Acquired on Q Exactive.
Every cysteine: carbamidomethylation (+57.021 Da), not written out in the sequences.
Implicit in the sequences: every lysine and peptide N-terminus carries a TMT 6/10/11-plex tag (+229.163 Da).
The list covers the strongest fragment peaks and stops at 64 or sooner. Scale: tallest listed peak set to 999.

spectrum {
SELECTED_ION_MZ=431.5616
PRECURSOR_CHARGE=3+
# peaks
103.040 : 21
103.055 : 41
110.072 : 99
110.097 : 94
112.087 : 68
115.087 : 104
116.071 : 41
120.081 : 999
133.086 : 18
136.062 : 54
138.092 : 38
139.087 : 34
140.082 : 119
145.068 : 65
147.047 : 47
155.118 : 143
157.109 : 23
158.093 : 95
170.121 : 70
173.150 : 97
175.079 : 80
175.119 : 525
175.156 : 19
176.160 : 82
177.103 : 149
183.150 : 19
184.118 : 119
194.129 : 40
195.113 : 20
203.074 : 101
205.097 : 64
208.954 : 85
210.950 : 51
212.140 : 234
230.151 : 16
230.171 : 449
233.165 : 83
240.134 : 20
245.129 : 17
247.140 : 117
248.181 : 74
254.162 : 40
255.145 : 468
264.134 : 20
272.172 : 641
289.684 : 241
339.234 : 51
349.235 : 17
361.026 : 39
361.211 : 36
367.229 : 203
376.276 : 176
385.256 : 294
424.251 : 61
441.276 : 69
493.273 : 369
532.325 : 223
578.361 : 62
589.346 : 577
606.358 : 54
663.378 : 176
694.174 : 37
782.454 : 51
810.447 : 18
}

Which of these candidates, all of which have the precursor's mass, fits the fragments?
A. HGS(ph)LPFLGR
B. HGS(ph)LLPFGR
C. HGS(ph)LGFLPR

Answer: C
Number of matched b and y ions: 5 for A, 5 for B and 8 for C.

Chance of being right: 99%
Interpreted peaks: {"Imm-H": 110.07, "Imm-R-NH3": 112.09, "Imm-F": 120.08, "y1-H2O": 157.11, "y1-NH3": 158.09, "y1": 175.12, "internal GF-CO": 177.10, "b1++": 184.12, "internal GF": 205.10, "cleaved tag": 230.17, "b3-H3PO4++": 247.14, "y2-H2O": 254.16, "y2-NH3": 255.15, "y2": 272.17, "a1": 339.23, "b1": 367.23, "y3": 385.26, "b2": 424.25, "b3-H3PO4": 493.27, "y4": 532.33, "y5": 589.35, "b4-H3PO4": 606.36, "b5-H3PO4": 663.38, "b6-H3PO4": 810.45}